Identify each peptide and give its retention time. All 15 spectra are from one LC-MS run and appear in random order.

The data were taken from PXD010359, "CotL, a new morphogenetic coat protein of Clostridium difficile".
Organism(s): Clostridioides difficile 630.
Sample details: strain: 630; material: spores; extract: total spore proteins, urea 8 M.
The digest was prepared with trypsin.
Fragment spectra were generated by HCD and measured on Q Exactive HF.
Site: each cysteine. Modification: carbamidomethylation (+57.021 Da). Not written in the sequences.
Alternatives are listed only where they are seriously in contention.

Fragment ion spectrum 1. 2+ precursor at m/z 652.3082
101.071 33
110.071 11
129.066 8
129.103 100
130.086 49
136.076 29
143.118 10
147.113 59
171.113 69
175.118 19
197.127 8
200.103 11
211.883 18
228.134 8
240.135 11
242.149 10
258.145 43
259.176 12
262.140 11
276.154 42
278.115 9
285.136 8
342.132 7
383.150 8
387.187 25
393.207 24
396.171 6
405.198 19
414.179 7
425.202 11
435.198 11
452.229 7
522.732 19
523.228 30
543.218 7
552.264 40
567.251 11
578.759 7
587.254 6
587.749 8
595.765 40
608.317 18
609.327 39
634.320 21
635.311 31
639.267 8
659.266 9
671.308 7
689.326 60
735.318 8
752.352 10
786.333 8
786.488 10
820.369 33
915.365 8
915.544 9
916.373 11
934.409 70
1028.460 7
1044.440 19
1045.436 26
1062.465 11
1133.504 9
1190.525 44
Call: IGAQNMHFEEK (secure)
Annotation: 101.071 Imm-Q | 110.071 Imm-H | 129.066 internal-GA | 129.103 y1-H2O | 130.086 y1-NH3 | 143.118 a2 | 147.113 y1 | 171.113 b2 | 200.103 internal-AQ | 242.149 b3 | 258.145 y2-H2O | 276.154 y2 | 285.136 internal-HF | 383.150 internal-NMH | 387.187 y3-H2O | 405.198 y3 | 414.179 internal-HFE | 522.732 y8-H2O++ | 523.228 y8-NH3++ | 543.218 internal-HFEE | 552.264 y4 | 567.251 y9++ | 587.254 y10-NH3++ | 595.765 y10++ | 671.308 y5-H2O | 689.326 y5 | 735.318 b7-NH3 | 752.352 b7 | 820.369 y6 | 934.409 y7 | 1028.460 b9 | 1045.436 y8-NH3 | 1062.465 y8 | 1133.504 y9 | 1190.525 y10
tR = 30.9 min

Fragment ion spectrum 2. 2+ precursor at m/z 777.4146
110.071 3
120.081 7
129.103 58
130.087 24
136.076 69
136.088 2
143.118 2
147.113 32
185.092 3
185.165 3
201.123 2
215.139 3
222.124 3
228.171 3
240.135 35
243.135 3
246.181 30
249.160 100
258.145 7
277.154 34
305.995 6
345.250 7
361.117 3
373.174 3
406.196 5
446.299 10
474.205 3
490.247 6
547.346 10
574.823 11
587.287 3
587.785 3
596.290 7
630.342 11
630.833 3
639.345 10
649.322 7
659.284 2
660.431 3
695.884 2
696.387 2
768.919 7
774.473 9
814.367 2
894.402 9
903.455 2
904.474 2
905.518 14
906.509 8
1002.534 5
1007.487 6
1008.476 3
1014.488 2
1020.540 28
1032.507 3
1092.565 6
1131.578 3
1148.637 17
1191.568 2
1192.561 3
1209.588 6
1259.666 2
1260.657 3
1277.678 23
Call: YIEKDMNLTTVVK (secure)
Annotation: 129.103 y1-H2O | 130.087 y1-NH3 | 136.076 Imm-Y | 147.113 y1 | 201.123 internal-TV | 215.139 internal-LT | 228.171 y2-H2O | 240.135 internal-EK-H2O | 243.135 internal-IE | 246.181 y2 | 249.160 a2 | 258.145 internal-EK | 277.154 b2 | 345.250 y3 | 361.117 internal-DMN | 373.174 internal-EKD | 406.196 b3 | 446.299 y4 | 474.205 internal-DMNL | 547.346 y5 | 574.823 y10++ | 596.290 b10-H2O++ | 630.342 y11-H2O++ | 630.833 y11-NH3++ | 639.345 y11++ | 649.322 b5 | 660.431 y6 | 695.884 y12++ | 696.387 y12++ iso1 | 774.473 y7 | 894.402 b7 | 905.518 y8 | 1002.534 y9-H2O | 1007.487 b8 | 1020.540 y9 | 1148.637 y10 | 1191.568 b10-H2O | 1192.561 b10-NH3 | 1209.588 b10 | 1259.666 y11-H2O | 1260.657 y11-NH3 | 1277.678 y11
tR = 52.5 min

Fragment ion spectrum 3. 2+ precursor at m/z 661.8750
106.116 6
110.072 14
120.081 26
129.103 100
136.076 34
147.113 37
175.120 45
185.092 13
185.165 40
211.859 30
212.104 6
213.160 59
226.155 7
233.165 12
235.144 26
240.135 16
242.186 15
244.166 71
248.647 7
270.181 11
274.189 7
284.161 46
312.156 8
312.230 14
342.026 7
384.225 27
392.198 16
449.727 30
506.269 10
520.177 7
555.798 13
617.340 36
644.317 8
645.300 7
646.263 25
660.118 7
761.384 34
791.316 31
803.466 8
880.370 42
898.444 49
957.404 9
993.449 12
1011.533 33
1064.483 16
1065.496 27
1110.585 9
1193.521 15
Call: IVVIHDEKVDR (secure)
Annotation: 110.072 Imm-H | 175.120 y1 | 185.165 a2 | 213.160 b2 | 312.230 b3 | 449.727 y7++ | 506.269 y8++ | 555.798 y9++ | 761.384 y6 | 898.444 y7 | 1011.533 y8 | 1110.585 y9
tR = 26.7 min

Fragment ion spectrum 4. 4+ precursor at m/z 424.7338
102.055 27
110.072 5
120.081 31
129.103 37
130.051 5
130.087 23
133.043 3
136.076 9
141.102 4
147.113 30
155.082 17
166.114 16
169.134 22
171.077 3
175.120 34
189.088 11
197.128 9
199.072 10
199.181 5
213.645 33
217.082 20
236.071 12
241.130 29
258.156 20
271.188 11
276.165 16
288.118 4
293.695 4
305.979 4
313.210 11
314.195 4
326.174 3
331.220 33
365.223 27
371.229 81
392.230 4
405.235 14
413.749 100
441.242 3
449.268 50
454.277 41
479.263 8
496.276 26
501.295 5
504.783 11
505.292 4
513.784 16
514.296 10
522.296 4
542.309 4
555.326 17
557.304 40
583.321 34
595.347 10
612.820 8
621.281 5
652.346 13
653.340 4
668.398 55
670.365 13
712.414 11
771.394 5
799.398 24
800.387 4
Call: TRPVESEAPGIIDRR (secure)
Annotation: 102.055 Imm-E | 155.082 internal-PG | 166.114 y2++ | 169.134 internal-PV-CO | 175.120 y1 | 189.088 internal-ES-CO | 197.128 internal-PV | 199.072 internal-ES-H2O | 217.082 internal-ES | 241.130 b2-NH3 | 258.156 b2 | 276.165 y7+++ | 288.118 internal-SEA | 313.210 y2-H2O | 314.195 y2-NH3 | 326.174 internal-PVE | 331.220 y2 | 365.223 y6++ | 405.235 y7-NH3++ | 413.749 y7++ | 449.268 y8++ | 454.277 b4 | 496.276 internal-PGIID | 504.783 y9-H2O++ | 513.784 y9++ | 542.309 y4-NH3 | 555.326 a5 | 557.304 y10++ | 583.321 b5 | 612.820 y11-H2O++ | 652.346 b6-H2O | 712.414 y6-NH3 | 799.398 b7
tR = 31.7 min

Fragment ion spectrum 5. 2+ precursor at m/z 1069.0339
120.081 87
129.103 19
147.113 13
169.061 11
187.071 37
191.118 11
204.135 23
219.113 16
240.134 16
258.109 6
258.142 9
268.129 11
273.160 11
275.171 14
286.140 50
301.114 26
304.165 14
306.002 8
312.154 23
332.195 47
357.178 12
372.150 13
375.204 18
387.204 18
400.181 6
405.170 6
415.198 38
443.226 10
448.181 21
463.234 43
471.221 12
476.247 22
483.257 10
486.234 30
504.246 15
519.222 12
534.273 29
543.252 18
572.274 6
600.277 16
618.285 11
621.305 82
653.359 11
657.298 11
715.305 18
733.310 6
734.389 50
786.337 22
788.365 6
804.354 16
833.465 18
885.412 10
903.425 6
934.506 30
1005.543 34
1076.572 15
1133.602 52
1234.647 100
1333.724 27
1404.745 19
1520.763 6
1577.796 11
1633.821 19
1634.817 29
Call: EGVFAGGDAVTGAATVISAMGAGK (secure)
Annotation: 120.081 Imm-F | 129.103 y1-H2O | 147.113 y1 | 169.061 b2-H2O | 187.071 b2 | 191.118 internal-FA-CO | 204.135 y2 | 219.113 internal-FA | 258.142 a3 | 268.129 b3-H2O | 275.171 y3 | 286.140 b3 | 301.114 internal-AGGD | 304.165 internal-GVF | 332.195 y4 | 375.204 internal-GVFA | 415.198 b4-H2O | 463.234 y5 | 486.234 b5-H2O | 504.246 b5 | 534.273 y6 | 543.252 b6-H2O | 600.277 b7-H2O | 618.285 b7 | 621.305 y7 | 715.305 b8-H2O | 733.310 b8 | 734.389 y8 | 786.337 b9-H2O | 804.354 b9 | 833.465 y9 | 885.412 b10-H2O | 903.425 b10 | 934.506 y10 | 1005.543 y11 | 1076.572 y12 | 1133.602 y13 | 1234.647 y14 | 1333.724 y15 | 1404.745 y16 | 1633.821 y19 | 1634.817 y19 iso1
tR = 91.1 min

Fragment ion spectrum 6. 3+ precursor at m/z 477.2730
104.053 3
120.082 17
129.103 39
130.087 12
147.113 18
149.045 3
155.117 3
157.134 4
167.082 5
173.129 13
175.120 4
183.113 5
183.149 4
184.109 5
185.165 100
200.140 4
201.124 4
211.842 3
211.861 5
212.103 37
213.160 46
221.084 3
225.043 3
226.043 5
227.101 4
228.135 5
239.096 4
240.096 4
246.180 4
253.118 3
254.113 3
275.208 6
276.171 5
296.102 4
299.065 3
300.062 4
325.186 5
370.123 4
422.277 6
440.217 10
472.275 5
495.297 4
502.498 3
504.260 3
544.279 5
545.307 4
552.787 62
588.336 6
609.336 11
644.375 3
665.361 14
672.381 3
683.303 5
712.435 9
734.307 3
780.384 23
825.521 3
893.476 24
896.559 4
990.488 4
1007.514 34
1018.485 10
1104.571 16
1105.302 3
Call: LVIPNIDNEFKK (secure)
Annotation: 120.082 Imm-F | 129.103 y1-H2O | 130.087 y1-NH3 | 147.113 y1 | 184.109 internal-PN-CO | 185.165 a2 | 200.140 internal-NI-CO | 212.103 internal-PN | 213.160 b2 | 228.135 internal-NI | 275.208 y2 | 276.171 internal-FK | 325.186 internal-IPN | 422.277 y3 | 440.217 internal-PNID | 504.260 y8++ | 544.279 y9-NH3++ | 552.787 y9++ | 609.336 y10++ | 665.361 y5 | 683.303 internal-PNIDNE | 780.384 y6 | 893.476 y7 | 990.488 y8-NH3 | 1007.514 y8 | 1104.571 y9
tR = 66.5 min

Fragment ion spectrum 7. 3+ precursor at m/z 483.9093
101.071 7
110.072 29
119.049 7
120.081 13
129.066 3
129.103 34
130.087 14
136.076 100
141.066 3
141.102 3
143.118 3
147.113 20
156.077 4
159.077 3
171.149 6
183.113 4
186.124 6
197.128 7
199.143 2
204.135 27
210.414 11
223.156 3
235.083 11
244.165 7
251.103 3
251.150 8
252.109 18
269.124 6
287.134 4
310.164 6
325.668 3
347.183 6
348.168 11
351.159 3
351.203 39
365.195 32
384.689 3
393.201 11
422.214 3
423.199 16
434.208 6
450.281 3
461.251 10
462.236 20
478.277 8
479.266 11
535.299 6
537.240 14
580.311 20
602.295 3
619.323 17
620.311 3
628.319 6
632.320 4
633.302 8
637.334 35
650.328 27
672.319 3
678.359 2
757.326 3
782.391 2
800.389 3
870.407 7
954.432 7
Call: INHLGDYGTQFGK (secure)
Annotation: 101.071 Imm-Q | 110.072 Imm-H | 120.081 Imm-F | 129.103 y1-H2O | 130.087 y1-NH3 | 136.076 Imm-Y | 141.066 internal-GT-H2O | 147.113 y1 | 159.077 internal-GT | 186.124 y2-H2O | 204.135 y2 | 223.156 internal-HL-CO | 251.150 internal-HL | 252.109 internal-NH | 269.124 internal-GTQ-H2O | 287.134 internal-GTQ | 310.164 y6-H2O++ | 325.668 b6++ | 347.183 b3-H2O | 348.168 b3-NH3 | 351.203 y3 | 365.195 b3 | 422.214 internal-NHLG | 423.199 internal-HLGD | 434.208 internal-GTQF | 450.281 a4 | 461.251 b4-NH3 | 462.236 y4-NH3 | 478.277 b4 | 479.266 y4 | 535.299 b5 | 580.311 y5 | 619.323 y6-H2O | 620.311 y6-NH3 | 632.320 b6-H2O | 633.302 b6-NH3 | 637.334 y6 | 650.328 b6 | 782.391 y7-H2O | 800.389 y7 | 870.407 b8 | 954.432 b9-NH3
tR = 40.2 min

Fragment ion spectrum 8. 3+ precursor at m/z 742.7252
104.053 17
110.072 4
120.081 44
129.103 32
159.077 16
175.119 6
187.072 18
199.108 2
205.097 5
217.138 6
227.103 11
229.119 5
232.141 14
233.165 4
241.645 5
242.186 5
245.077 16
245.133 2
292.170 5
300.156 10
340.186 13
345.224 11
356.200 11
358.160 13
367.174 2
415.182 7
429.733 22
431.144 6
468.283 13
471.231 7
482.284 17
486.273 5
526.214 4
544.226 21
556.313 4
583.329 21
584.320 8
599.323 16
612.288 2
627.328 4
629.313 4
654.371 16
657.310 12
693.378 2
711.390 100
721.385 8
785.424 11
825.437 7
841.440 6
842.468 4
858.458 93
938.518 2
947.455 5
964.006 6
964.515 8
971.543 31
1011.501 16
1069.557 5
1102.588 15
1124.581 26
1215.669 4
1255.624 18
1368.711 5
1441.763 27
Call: DAIDEIKPEIMLFGATHIGR (secure)
Annotation: 104.053 Imm-M | 110.072 Imm-H | 120.081 Imm-F | 159.077 a2 | 175.119 y1 | 187.072 b2 | 199.108 internal-PE-CO | 205.097 internal-FG | 217.138 internal-IM-CO | 227.103 internal-PE | 229.119 internal-ID | 232.141 y2 | 241.645 y4++ | 242.186 internal-IK | 245.077 internal-DE | 245.133 internal-IM | 292.170 y5++ | 300.156 b3 | 340.186 internal-PEI | 345.224 y3 | 356.200 y7++ | 358.160 internal-IDE | 367.174 internal-GATH | 415.182 b4 | 429.733 y8++ | 468.283 internal-EIKP | 471.231 internal-PEIM | 482.284 y4 | 486.273 y9++ | 526.214 b5-H2O | 544.226 b5 | 583.329 y5 | 629.313 a6 | 654.371 y6 | 657.310 b6 | 693.378 y7-H2O | 711.390 y7 | 721.385 y13++ | 841.440 y8-NH3 | 858.458 y8 | 964.006 y17++ | 964.515 y17++ iso1 | 971.543 y9 | 1011.501 b9 | 1102.588 y10 | 1124.581 b10 | 1215.669 y11 | 1255.624 b11 | 1368.711 b12 | 1441.763 y13
tR = 97.7 min

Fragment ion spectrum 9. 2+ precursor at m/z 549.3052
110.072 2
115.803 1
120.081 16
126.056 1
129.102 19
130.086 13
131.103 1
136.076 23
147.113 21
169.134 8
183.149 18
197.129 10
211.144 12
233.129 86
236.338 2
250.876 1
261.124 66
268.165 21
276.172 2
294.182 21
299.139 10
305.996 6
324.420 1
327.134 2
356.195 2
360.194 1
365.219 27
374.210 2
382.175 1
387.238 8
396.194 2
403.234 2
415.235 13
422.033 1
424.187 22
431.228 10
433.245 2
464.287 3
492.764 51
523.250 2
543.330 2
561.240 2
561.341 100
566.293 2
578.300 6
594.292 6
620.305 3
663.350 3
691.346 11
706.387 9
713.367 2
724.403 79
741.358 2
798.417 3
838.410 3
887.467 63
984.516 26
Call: IPYYPVAFK (secure)
Annotation: 120.081 Imm-F | 129.102 y1-H2O | 130.086 y1-NH3 | 136.076 Imm-Y | 147.113 y1 | 169.134 internal-PV-CO | 183.149 a2 | 197.129 internal-PV | 211.144 b2 | 233.129 internal-PY-CO | 261.124 internal-PY | 268.165 internal-PVA | 276.172 y2-H2O | 294.182 y2 | 299.139 internal-YY-CO | 327.134 internal-YY | 356.195 b3-H2O | 360.194 internal-YPV | 365.219 y3 | 374.210 b3 | 415.235 internal-PVAF | 424.187 internal-PYY | 431.228 internal-YPVA | 464.287 y4 | 492.764 y8++ | 561.341 y5 | 620.305 internal-PYYPV | 691.346 internal-PYYPVA | 724.403 y6 | 887.467 y7 | 984.516 y8
tR = 70.0 min

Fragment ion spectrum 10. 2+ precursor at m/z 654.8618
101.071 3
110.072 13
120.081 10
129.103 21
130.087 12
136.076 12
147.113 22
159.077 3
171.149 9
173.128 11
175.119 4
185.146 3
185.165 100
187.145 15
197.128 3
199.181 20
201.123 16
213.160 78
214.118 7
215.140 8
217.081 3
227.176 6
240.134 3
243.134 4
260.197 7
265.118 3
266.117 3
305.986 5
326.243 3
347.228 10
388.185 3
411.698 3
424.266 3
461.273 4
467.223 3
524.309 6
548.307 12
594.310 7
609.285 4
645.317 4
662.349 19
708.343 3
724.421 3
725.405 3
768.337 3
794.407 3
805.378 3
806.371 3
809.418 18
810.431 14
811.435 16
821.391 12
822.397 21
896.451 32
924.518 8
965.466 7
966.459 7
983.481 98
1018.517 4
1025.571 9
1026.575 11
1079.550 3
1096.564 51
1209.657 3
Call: VLISSFNSNSLK (secure)
Annotation: 120.081 Imm-F | 129.103 y1-H2O | 130.087 y1-NH3 | 147.113 y1 | 173.128 internal-IS-CO | 185.165 a2 | 199.181 internal-LI-CO | 201.123 internal-IS | 213.160 b2 | 227.176 internal-LI | 260.197 y2 | 326.243 b3 | 347.228 y3 | 461.273 y4 | 548.307 y5 | 645.317 y6-NH3 | 662.349 y6 | 809.418 y7 | 896.451 y8 | 965.466 y9-H2O | 966.459 y9-NH3 | 983.481 y9 | 1079.550 y10-NH3 | 1096.564 y10 | 1209.657 y11
tR = 60.4 min

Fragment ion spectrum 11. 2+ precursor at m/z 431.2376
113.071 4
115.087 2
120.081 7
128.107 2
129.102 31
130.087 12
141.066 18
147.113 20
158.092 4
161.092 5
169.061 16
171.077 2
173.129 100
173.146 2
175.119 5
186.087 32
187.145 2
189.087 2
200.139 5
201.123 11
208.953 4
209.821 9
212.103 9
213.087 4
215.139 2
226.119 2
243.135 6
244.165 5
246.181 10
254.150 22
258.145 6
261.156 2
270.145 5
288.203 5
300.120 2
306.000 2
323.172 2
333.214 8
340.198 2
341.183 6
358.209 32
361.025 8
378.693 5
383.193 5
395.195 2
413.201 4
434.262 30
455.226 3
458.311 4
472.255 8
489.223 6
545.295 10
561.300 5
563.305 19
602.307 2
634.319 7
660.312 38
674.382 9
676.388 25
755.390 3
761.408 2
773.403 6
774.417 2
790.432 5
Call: ANLETSVK (secure)
Annotation: 129.102 y1-H2O | 130.087 y1-NH3 | 147.113 y1 | 158.092 a2 | 169.061 b2-NH3 | 186.087 b2 | 246.181 y2 | 333.214 y3 | 434.262 y4 | 545.295 y5-H2O | 563.305 y5 | 676.388 y6 | 773.403 y7-NH3 | 790.432 y7
Probable second peptide in the scan: SLGMNPNK [z=2] - 201.123 b2 | 258.145 b3 | 261.156 y2 | 358.209 y3 | 472.255 y4 | 660.312 y6
tR = 22.0 min

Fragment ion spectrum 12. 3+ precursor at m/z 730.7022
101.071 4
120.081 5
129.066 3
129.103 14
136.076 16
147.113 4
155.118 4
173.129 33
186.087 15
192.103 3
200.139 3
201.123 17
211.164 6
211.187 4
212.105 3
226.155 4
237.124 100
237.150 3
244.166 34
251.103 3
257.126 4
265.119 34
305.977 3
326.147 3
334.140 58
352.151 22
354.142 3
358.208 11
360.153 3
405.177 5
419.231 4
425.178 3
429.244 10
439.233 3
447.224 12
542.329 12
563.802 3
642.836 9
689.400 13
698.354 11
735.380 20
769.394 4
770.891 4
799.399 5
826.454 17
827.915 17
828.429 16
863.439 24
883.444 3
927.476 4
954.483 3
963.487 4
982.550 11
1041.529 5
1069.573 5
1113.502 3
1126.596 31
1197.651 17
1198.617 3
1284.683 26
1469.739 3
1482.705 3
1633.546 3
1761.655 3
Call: TYSIAGGAGQSAGSGVHFIANPK (secure)
Annotation: 101.071 Imm-Q | 120.081 Imm-F | 129.066 internal-AG | 129.103 y1-H2O | 136.076 Imm-Y | 147.113 y1 | 173.129 internal-SI-CO | 186.087 internal-GQ | 201.123 internal-SI | 212.105 internal-NP | 226.155 y2-H2O | 237.124 a2 | 244.166 y2 | 251.103 internal-YS | 257.126 internal-AGQ | 265.119 b2 | 334.140 b3-H2O | 352.151 b3 | 358.208 y3 | 429.244 y4 | 447.224 b4-H2O | 542.329 y5 | 563.802 y11++ | 642.836 y13++ | 689.400 y6 | 698.354 y14-NH3++ | 735.380 y15++ | 770.891 y16++ | 799.399 y17++ | 826.454 y7 | 827.915 y18++ | 863.439 y19++ | 954.483 y21-H2O++ | 963.487 y21++ | 982.550 y9 | 1069.573 y10 | 1126.596 y11 | 1197.651 y12 | 1284.683 y13 | 1469.739 y15
tR = 55.2 min

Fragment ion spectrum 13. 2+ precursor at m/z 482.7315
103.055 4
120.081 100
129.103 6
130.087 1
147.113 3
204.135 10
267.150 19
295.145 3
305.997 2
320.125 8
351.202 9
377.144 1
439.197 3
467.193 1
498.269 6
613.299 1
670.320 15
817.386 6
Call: FFGDFFGK (secure)
Annotation: 120.081 Imm-F | 129.103 y1-H2O | 130.087 y1-NH3 | 147.113 y1 | 204.135 y2 | 267.150 a2 | 295.145 b2 | 320.125 internal-FGD | 351.202 y3 | 439.197 a4 | 467.193 b4 | 498.269 y4 | 613.299 y5 | 670.320 y6 | 817.386 y7
tR = 81.2 min

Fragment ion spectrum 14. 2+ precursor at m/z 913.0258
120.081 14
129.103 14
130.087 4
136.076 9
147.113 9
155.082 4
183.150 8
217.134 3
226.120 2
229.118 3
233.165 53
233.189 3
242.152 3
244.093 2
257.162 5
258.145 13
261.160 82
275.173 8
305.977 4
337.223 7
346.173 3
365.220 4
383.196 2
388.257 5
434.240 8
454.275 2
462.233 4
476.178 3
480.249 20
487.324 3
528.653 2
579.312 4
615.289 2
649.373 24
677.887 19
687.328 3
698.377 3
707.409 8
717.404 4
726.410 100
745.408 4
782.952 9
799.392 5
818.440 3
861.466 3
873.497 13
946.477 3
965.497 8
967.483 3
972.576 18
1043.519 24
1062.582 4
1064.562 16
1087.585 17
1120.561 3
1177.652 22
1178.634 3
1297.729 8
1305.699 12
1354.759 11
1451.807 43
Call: LFIPGPIDVKEEVLQK (secure)
Annotation: 120.081 Imm-F | 129.103 y1-H2O | 130.087 y1-NH3 | 147.113 y1 | 155.082 internal-PG | 229.118 internal-ID | 233.165 a2 | 242.152 internal-LQ | 257.162 y2-H2O | 258.145 y2-NH3 | 261.160 b2 | 275.173 y2 | 365.220 internal-IPGP | 383.196 internal-GPID | 388.257 y3 | 480.249 internal-PGPID | 487.324 y4 | 579.312 internal-PGPIDV | 649.373 y11++ | 677.887 y12++ | 717.404 y13-H2O++ | 726.410 y13++ | 745.408 y6 | 782.952 y14++ | 873.497 y7 | 972.576 y8 | 1087.585 y9 | 1297.729 y11 | 1354.759 y12 | 1451.807 y13
tR = 83.1 min

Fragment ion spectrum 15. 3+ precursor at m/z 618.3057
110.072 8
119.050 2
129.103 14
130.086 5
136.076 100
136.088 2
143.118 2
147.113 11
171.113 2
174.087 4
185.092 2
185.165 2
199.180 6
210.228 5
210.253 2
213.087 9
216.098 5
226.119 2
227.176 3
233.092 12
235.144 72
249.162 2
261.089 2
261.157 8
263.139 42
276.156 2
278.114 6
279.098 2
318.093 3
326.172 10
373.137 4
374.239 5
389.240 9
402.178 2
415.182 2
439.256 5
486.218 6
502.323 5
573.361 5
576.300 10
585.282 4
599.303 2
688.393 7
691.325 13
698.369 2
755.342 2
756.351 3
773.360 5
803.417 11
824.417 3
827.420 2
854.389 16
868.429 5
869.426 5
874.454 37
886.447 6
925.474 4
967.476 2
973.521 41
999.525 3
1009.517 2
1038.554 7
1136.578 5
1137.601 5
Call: NSLYHGTLLYDSDLNK (secure)
Annotation: 110.072 Imm-H | 129.103 y1-H2O | 130.086 y1-NH3 | 136.076 Imm-Y | 147.113 y1 | 174.087 a2 | 261.157 y2 | 318.093 internal-DSD | 374.239 y3 | 576.300 y5 | 691.325 y6 | 755.342 b7-H2O | 773.360 b7 | 854.389 y7 | 868.429 b8-H2O | 869.426 b8-NH3 | 886.447 b8 | 967.476 y8 | 999.525 b9
Probable second peptide in the scan: VYVADDALLEK [z=2] - 263.139 b2 | 276.156 y2 | 389.240 y3 | 502.323 y4 | 573.361 y5 | 688.393 y6 | 803.417 y7 | 874.454 y8 | 973.521 y9
tR = 58.2 min